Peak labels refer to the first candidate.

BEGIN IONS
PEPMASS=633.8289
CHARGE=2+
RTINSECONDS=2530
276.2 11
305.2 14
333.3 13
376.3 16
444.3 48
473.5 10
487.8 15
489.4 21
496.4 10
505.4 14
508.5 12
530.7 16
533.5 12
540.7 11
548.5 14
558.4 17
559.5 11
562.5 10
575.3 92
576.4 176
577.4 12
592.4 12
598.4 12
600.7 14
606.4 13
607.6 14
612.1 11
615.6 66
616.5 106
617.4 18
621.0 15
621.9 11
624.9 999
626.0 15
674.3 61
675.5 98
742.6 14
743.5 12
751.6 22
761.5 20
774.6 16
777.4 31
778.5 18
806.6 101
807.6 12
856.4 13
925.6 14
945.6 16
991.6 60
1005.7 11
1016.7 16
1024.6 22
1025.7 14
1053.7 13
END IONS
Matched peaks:
- b4-NH3, 444.3
- y5, 489.4
- b5-NH3, 575.3
- y6, 576.4
- y6 iso1, 577.4
- parent-H2O(2+), 624.9
- b6-NH3, 674.3
- y7, 675.5
- y8, 806.6
- y8 iso1, 807.6
- y10, 991.6
Putative peptide: QFGQMVSLAGTK
Certainty: 0.99
Molecular formula: C55H91N15O17S | Monoisotopic mass: 1265.6438 Da | Matched intensity: 69% | Bond coverage: 5 of 11

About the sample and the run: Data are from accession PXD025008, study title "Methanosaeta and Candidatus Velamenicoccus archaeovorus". The sample: run type: fraction series; organism: Methanosaeta and Candidatus Velamenicoccus archaeovorus (enrichment culture); material: cells; medium: methanogenic medium with limonene as carbon source; fraction: gel slice 10. Protein digestion was performed with trypsin. The peptide ions were fragmented by CID; the mass spectrometer was LTQ Orbitrap Velos. Fragment m/z values are accurate only to about 0.5.